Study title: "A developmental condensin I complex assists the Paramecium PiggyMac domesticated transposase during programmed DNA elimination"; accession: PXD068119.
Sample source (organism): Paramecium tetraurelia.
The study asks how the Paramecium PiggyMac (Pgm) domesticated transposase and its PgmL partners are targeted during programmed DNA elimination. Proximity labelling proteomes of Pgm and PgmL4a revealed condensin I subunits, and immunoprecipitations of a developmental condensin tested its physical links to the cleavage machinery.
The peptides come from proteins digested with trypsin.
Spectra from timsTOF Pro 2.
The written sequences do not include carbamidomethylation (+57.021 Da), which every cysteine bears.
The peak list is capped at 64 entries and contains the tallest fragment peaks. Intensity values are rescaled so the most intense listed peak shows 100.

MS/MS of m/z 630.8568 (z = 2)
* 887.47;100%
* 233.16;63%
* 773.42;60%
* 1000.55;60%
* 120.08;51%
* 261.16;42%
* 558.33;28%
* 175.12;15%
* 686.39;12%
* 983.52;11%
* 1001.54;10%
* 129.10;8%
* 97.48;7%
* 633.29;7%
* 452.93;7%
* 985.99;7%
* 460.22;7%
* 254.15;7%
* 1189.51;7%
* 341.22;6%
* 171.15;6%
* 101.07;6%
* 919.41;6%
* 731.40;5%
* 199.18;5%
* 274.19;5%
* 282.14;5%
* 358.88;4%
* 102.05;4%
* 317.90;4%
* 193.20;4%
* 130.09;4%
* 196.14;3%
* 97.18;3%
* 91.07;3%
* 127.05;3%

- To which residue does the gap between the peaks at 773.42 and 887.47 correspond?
  The gap is 114.05, which matches asparagine (N), residue mass 114.04.

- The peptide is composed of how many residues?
  Residue count: 11.

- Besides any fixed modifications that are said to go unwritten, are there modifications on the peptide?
  None.

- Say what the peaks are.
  [(175.12, "y1+"), (274.19, "y2+"), (558.33, "y5+"), (686.39, "y6+"), (773.42, "y7+"), (887.47, "y8+"), (1000.55, "y9+"), (261.16, "b2+"), (983.52, "y9-NH3+"), (233.16, "a2+"), (341.22, "internal-LLN"), (101.07, "imm Q"), (120.08, "imm F")]

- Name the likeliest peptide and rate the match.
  {"FLLNSQGQVVR": "99%"}

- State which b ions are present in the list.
  b2.